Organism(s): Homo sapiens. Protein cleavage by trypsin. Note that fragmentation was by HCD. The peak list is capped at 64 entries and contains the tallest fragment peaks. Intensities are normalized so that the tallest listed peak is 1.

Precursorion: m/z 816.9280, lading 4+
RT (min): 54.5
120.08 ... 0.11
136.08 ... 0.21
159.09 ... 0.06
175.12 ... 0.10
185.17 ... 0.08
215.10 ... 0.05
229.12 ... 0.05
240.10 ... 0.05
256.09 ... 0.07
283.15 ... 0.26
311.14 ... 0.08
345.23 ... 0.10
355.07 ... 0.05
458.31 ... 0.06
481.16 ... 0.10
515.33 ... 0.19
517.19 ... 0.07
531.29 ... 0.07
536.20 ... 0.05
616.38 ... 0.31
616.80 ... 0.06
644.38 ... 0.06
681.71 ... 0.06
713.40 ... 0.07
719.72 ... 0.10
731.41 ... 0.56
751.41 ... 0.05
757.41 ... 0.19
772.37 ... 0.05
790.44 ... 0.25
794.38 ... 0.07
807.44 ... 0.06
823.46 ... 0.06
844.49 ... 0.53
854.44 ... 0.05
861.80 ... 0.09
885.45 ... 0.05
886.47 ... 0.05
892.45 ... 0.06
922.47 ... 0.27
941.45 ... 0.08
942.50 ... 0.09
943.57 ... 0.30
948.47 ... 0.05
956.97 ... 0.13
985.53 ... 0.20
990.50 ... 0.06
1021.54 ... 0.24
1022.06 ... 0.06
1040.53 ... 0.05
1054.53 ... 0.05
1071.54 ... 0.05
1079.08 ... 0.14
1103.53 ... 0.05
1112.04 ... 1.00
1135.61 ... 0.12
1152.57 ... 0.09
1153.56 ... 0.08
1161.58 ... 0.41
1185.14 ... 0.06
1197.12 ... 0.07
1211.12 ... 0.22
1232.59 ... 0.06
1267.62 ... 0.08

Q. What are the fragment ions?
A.
y_1 +R 175.12
y_3 +GL 345.23
y_4 +L 458.31
y_5 +G 515.33
y_6 +T 616.38
y_7 +D 731.41
y_8 +I 844.49
y_9 +V 943.57
y_14(2+) 751.41
y_26(3+) 942.50
y_27(3+) +E 985.53
b_2 +FY 311.14
b_17(2+) 990.50
b_18(2+) +Q 1054.53
b_19(2+) +D 1112.04
b_20(2+) +V 1161.58
b_21(2+) +V 1211.12
y_7-H2O 713.40
b_19-NH3(2+) 1103.53
b_20-H2O(2+) 1152.57
a_2 283.15
internal DV 215.10
internal ID 229.12
immonium F 120.08
immonium Y 136.08
immonium W 159.09

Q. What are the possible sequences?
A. FYESGNRANIWLVRGSEQDVVIDTGLGLR (99%)